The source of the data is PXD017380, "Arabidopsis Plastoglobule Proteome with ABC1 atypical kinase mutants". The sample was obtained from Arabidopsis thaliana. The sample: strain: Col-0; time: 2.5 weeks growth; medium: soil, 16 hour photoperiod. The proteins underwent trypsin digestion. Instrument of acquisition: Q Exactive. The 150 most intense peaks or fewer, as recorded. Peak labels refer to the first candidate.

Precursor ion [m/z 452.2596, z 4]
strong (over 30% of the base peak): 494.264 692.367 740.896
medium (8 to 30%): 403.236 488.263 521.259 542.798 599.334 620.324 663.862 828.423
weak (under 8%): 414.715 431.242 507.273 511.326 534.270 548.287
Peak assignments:
521.259 → y5
620.324 → y6 +V
828.423 → y8 +HA
414.715 → y8++
507.273 → y9++ +K[Carbamidomethyl]
542.798 → y10++ +A
599.334 → y11++ +L
663.862 → y12++ +E
692.367 → y13++ +G
740.896 → y14++ +P
494.264 → y14+++
Match: LVLPGELAK[Carbamidomethyl]HAVSEGTK, 0.85; none of these, 0.15
PTMs: carbamidomethylation on K9 | Calculated mass: 1805.0047 Da | Precursor error: +2.5 ppm | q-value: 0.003 | Precursor neutral mass: 1805.009 Da | Stretches of unproven order: L1-L3, H10-A11, S13-K17